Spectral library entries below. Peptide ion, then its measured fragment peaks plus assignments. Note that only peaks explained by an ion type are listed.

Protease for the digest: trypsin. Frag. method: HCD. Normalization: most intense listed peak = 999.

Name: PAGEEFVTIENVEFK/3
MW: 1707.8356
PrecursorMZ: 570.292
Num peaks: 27
141.102 162 a2+
147.112 327 y1+
169.098 114 b2+
186.124 417 internal NV-CO
187.144 560 internal TI-CO
214.117 97 internal NV
215.139 146 internal TI
244.093 98 internal EN
294.182 479 y2+
343.161 132 internal ENV
355.162 448 b4+
357.181 397 internal IEN
405.215 385 y3-H2O+
466.201 110 b5-H2O+
484.206 596 b5+
522.291 99 y4+
603.275 125 a6+
613.261 97 b6-H2O+
619.302 104 y5-NH3+
631.270 674 b6+
636.338 504 y5+
747.378 114 y6-H2O+
765.379 999 y6+
813.394 163 b8-H2O+
831.392 141 b8+
878.460 502 y7+
979.493 519 y8+
Estimated confidence: 90%

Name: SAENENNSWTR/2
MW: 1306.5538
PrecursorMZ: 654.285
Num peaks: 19
158.091 48 y1-NH3+
159.076 596 b2+
175.119 481 y1+
201.086 41 internal AE
226.082 116 internal EN-H2O
244.092 245 internal EN
276.166 448 y2+
288.120 81 b3+
462.246 211 y3+
549.284 501 y4+
646.299 64 y5-NH3+
663.320 434 y5+
777.362 999 y6+
888.401 111 y7-H2O+
906.408 509 y7+
1003.432 120 y8-NH3+
1020.449 834 y8+
1131.489 84 y9-H2O+
1149.486 265 y9+
Estimated confidence: 99%